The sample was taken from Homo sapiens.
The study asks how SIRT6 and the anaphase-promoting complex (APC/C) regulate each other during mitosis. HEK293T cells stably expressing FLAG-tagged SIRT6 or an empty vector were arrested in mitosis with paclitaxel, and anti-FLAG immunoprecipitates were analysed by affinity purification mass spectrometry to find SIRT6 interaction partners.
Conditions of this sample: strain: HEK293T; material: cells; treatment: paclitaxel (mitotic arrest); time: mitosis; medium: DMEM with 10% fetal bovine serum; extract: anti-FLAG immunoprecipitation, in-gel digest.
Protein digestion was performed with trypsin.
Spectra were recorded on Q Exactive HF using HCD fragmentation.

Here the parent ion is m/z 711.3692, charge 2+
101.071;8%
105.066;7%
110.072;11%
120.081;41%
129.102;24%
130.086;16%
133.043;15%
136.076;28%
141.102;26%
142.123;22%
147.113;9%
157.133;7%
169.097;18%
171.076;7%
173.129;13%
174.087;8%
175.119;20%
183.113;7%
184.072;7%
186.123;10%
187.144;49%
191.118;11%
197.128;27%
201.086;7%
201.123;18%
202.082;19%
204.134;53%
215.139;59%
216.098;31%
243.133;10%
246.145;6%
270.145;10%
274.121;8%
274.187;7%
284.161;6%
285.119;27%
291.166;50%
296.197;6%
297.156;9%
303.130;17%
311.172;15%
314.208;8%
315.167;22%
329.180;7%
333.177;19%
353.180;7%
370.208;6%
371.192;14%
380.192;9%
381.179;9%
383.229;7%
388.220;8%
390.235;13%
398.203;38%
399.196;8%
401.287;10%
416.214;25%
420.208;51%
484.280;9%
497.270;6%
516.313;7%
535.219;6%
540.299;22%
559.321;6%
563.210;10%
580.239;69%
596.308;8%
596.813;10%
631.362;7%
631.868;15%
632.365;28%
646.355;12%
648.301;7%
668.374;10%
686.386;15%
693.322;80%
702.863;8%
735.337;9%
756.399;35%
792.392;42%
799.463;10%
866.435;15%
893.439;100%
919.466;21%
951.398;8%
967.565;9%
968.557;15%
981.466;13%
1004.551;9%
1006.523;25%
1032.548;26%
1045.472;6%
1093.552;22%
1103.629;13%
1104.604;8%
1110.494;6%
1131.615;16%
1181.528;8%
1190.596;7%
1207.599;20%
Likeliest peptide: ITNSLTVLC[Carbamidomethyl]SE[Carbamidomethyl]K
Conf.: fair, 70%
Close rivals: anything else (speculative, 30%)
What each peak is:
  129.102 y1-H2O
  130.086 y1-NH3
  133.043 C(cam) immonium
  147.113 y1
  187.144 a2
  197.128 b2-H2O
  215.139 b2
  285.119 int(TNS-H2O)
  296.197 int(LTV-H2O)
  303.130 int(TNS)
  311.172 b3-H2O
  314.208 int(LTV)
  315.167 y2-H2O
  329.180 b3
  333.177 y2
  388.220 a4
  398.203 b4-H2O
  416.214 b4
  420.208 y3
  563.210 y4-NH3
  580.239 y4
  693.322 y5
  792.392 y6
  893.439 y7
  1006.523 y8
  1093.552 y9
  1207.599 y10